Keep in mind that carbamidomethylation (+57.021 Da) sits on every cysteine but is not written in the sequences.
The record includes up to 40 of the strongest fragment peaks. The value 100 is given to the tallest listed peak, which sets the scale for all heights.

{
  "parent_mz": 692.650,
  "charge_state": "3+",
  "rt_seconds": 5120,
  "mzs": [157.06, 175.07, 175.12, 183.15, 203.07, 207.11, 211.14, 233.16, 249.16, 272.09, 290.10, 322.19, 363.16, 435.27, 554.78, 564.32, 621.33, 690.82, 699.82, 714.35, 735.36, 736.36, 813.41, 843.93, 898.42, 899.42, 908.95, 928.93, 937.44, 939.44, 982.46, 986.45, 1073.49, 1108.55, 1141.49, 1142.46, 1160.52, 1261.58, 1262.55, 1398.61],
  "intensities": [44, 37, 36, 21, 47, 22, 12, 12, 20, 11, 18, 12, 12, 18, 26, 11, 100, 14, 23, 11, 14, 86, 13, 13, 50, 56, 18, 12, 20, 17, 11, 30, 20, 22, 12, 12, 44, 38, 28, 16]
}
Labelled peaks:
175.07  a2
175.12  y1
203.07  b2
272.09  b3-H2O
290.10  b3
322.19  y2
363.16  int SFQ
435.27  y3
564.32  y4
621.33  y5
690.82  y12-H2O²⁺
699.82  y12²⁺
736.36  y6
899.42  y7
928.93  y16-NH3²⁺
937.44  y16²⁺
986.45  y8
1073.49  y9
1160.52  y10
1261.58  y11
1398.61  y12
Call: SDSFQLHTSSSYDGEIFR (almost certain, 99%)
Modified residues: none; Molecular formula: C90H130N24O33; Theoretical neutral mass: 2074.9232 Da; Share of listed intensity explained: 64%; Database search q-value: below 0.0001; From protein: Iron-dicitrate ABC transporter (Binding lipoprotein) (BATR1942_01345, A0ABM5LTP1); Organism: Bacillus atrophaeus; Stretches of unproven order: S1-D2, F4-L6

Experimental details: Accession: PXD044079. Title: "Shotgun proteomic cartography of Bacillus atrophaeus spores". Taxon: Bacillus atrophaeus ATCC 9372. Digestion was done with trypsin. MS/MS acquired on Q Exactive HF.